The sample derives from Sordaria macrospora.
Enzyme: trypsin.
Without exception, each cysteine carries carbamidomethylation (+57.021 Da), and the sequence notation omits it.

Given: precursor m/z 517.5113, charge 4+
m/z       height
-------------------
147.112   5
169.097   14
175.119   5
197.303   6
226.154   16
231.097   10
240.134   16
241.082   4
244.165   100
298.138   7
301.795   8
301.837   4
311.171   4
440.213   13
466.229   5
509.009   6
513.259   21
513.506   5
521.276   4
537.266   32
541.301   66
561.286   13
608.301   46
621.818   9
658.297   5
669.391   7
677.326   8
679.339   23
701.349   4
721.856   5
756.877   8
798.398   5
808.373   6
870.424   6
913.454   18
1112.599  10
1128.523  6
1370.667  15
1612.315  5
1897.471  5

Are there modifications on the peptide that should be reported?
The answer is no.

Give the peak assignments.
147.112 [y1+], 244.165 [y2+], 541.301 [y5+], 669.391 [y6+], 913.454 [y8+], 521.276 [y9++], 1112.599 [y10+], 1370.667 [y12+], 756.877 [y14++], 226.154 [y2-H2O+], 677.326 [y12-NH3++], 241.082 [b2-H2O+], 466.229 [b4-H2O+], 537.266 [b5-H2O+], 608.301 [b6-H2O+], 679.339 [b7-H2O+], 808.373 [b8-H2O+], 231.097 [a2+], 513.259 [precursor-NH3++++], 169.097 [PA internal], 240.134 [PAA internal], 298.138 [PAE internal], 311.171 [PAAA internal], 440.213 [PAAAE internal], 513.506 [precursor-NH3++++ isotope]

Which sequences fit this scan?
EEKPAAAEEAKEDKPAEPK
Estimated confidence: firm

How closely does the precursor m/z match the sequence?
m/z calculated: 517.5115. Resulting error: -0.3 ppm.

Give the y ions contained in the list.
y1, y2, y5, y6, y8, y9, y10, y12 and y14.

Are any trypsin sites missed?
1; cleavage was missed after K11.

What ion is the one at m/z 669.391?
m/z 669.391 is identified as y6+, representing the last 6 residues (KPAEPK), charge 1+.